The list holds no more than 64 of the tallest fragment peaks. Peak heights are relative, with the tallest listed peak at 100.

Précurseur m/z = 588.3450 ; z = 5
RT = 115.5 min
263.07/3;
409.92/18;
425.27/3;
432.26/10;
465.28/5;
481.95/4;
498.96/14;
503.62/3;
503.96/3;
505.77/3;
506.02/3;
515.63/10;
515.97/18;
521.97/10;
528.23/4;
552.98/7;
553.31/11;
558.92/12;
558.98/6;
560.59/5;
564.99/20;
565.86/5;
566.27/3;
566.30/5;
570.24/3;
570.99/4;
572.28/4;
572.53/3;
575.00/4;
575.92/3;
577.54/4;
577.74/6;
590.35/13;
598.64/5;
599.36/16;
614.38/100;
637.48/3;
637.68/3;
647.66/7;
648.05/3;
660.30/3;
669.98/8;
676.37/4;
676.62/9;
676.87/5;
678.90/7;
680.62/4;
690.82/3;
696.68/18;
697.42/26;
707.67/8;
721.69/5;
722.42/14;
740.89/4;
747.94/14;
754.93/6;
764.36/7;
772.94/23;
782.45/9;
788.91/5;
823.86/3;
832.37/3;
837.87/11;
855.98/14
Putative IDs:
- RPVPLPHSLSIPVTSEPPALPPKPLAAR, probable, 90%
Elemental formula: C136H225N37O35
Theoretical neutral mass: 2936.6964 Da
Share of listed intensity explained: 56%
Bonds covered: 8 of 27
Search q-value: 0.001
From protein: Dedicator of cytokinesis protein 4 (Dock4, P59764)
Protein's organism: Mus musculus
Residues the ladder does not order: R1-I11, P18-L20, P21-R28
Assignments: y8++ = 425.27; y11++ = 565.86; y12++ = 614.38; y12+++ = 409.92; y13++ = 678.90; y14++ = 722.42; y14+++ = 481.95; y15++ = 772.94; y15+++ = 515.63; b11++ = 599.36; b12+++ = 432.26; b13++ = 697.42; b13+++ = 465.28; b14++ = 747.94; b14+++ = 498.96; b16++ = 855.98; b16+++ = 570.99; b11-H2O++ = 590.35; b15-H2O++ = 782.45; y15+++ 13C = 515.97

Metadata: The sample was obtained from Mus musculus. Recorded for this sample: material: hippocampal synaptosomes; treatment: DSSO cross-linking. Enzyme used for proteolysis: trypsin. Mass spectrometer LTQ Orbitrap, fragmentation CID.